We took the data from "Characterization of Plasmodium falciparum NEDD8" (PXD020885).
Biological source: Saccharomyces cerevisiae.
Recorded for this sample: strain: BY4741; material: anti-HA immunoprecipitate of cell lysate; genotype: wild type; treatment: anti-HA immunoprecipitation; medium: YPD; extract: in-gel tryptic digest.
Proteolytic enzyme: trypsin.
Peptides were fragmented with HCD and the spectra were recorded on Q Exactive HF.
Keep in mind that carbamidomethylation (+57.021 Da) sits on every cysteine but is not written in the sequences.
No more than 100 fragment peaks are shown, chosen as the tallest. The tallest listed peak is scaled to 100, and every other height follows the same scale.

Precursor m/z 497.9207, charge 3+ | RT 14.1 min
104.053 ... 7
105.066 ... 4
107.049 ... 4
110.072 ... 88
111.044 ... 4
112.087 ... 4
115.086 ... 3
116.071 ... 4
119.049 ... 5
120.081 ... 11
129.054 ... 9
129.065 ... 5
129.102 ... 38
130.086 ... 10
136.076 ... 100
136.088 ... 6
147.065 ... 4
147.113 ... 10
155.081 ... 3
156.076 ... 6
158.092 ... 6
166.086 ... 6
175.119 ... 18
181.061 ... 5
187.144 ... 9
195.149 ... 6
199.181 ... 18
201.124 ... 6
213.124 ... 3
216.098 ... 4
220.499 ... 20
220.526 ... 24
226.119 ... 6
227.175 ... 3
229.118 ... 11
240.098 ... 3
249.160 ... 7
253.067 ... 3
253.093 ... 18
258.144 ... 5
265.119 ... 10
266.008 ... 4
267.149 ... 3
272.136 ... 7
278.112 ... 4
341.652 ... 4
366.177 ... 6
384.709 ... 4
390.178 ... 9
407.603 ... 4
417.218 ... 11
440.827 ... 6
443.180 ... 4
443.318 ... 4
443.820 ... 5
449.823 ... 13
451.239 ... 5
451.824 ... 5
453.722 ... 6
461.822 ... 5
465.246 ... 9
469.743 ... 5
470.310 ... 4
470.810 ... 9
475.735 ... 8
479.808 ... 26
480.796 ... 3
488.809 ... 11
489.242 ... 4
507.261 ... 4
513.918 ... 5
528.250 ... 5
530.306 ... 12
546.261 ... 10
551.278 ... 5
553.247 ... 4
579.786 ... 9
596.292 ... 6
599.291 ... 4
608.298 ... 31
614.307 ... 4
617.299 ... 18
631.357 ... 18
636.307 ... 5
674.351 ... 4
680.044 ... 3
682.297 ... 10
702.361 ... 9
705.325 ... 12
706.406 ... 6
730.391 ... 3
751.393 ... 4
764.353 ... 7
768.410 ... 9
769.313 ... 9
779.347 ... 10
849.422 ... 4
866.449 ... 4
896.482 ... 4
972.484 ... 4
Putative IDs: {"HDLVMQHTLQNR": 0.99}
Molecular formula: C62H102N22O19S; Theoretical neutral mass: 1490.7412 Da; Error: -0.6 ppm; Backbone bonds with an ion: 9 of 11; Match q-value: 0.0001; Source protein: Mitochondrial escape protein 2 (YME2, P32843); Residues: 394-405; Neutral mass: 1490.740 Da; Residues the ladder does not order: H1-D2, Q10-N11
Peak identities: 110.072 imm(H), 631.357 y5, 253.093 b2, 175.119 y1, 530.306 y4, 417.218 y3, 465.246 b4, 768.410 y6, 104.053 imm(M), 272.136 y2-NH3, 158.092 y1-NH3, 366.177 b3, 596.292 b5, 112.087 imm(R-NH3), 751.393 y6-NH3, 384.709 y6++, 896.482 y7